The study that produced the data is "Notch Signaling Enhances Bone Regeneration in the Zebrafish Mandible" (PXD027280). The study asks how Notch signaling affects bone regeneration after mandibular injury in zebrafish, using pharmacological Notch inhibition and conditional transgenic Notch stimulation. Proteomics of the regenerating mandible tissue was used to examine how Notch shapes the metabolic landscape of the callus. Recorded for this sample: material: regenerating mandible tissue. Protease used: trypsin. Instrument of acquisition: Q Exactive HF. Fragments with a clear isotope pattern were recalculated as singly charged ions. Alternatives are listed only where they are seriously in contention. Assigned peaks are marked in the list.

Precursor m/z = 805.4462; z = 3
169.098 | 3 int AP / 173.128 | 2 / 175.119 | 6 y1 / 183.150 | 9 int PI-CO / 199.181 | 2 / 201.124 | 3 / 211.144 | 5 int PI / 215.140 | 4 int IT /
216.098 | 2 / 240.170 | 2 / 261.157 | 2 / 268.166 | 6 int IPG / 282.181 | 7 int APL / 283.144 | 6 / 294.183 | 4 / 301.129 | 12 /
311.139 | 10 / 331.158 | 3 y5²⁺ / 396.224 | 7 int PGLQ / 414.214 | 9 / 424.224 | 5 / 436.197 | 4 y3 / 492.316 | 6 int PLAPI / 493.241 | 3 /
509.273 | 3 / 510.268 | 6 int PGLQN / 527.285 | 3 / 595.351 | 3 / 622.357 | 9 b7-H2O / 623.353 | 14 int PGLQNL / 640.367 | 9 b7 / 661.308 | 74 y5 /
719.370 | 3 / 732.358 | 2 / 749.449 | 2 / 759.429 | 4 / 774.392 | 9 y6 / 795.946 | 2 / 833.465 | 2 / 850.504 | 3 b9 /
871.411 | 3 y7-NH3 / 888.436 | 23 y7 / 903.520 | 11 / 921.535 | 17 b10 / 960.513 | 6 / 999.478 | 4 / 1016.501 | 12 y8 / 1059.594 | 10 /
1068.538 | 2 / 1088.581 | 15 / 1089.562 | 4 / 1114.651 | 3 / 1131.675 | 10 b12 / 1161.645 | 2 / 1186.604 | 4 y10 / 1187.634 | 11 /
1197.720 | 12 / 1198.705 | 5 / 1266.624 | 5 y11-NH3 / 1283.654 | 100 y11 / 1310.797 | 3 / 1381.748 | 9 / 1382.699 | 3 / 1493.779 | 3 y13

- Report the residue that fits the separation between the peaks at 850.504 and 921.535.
  Gap 71.031: alanine (A), residue mass 71.037.

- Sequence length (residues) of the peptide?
  Residue count: 23.

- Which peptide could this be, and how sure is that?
  LGSPITAPLAPIPGLQNLPQC(+57.02)TR
Conf.: 0.99
Other contenders: none found

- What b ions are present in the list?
  b7, b9, b10 and b12.

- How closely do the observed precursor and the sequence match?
  Using the theoretical m/z of 805.4457, one obtains an error of +0.7 ppm.